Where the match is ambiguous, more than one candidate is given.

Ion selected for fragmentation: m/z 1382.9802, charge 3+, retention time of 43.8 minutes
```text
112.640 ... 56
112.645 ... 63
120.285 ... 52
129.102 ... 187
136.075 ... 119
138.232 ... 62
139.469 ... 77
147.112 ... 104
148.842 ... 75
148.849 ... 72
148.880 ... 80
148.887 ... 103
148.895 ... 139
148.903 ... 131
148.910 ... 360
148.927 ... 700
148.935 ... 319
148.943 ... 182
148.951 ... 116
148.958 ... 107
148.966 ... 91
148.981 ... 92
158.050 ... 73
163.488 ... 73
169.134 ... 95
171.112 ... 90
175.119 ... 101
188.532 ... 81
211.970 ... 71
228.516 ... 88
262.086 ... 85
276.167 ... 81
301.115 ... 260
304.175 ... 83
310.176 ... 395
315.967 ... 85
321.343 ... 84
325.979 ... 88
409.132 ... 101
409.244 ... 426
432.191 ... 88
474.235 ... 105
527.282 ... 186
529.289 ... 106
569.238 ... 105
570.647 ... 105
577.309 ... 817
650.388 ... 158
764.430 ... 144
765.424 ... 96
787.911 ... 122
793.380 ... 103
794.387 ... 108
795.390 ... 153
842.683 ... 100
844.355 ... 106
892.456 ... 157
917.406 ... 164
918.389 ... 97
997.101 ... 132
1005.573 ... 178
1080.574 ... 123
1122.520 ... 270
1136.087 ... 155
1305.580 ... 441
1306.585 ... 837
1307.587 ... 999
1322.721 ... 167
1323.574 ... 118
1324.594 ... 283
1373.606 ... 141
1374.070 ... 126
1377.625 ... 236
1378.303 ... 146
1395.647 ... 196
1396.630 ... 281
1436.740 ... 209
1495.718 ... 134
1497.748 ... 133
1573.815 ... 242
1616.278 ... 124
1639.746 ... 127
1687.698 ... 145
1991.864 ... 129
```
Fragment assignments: {"y1 +K": 147.11, "y2 +Y": 310.18, "y3 +V": 409.24, "y6 +AGI": 650.39, "y7 +N": 764.43, "y9 +QL": 1005.57, "y12 +SMV": 1322.72, "y13 +N": 1436.74, "y14 +H": 1573.82, "y19 2+": 1080.57, "b9": 918.39, "b13": 1323.57, "b16 +YSN": 1687.70, "b16 2+": 844.36, "y1-H2O": 129.10, "y16-NH3 2+": 892.46, "y20-NH3 2+": 1136.09, "GDQ internal": 301.12, "NSMV internal": 432.19, "PVYN internal": 474.24, "imm(Y)": 136.08}
Possible identities:
#1 TKN(-17.03)DGAGQYGYNAYSNGDQPVYNIHNSMVQLNAGIVYK, 0.15
#2 TKNDGAGQYGYN(-17.03)AYSNGDQPVYNIHNSMVQLNAGIVYK, 0.10
Precursor neutral mass: 4145.919 Da

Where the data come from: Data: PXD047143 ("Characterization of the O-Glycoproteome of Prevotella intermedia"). Organism(s): Prevotella intermedia ATCC 25611 = DSM 20706. Cleavage enzyme: trypsin. Data acquired on Orbitrap Fusion Lumos.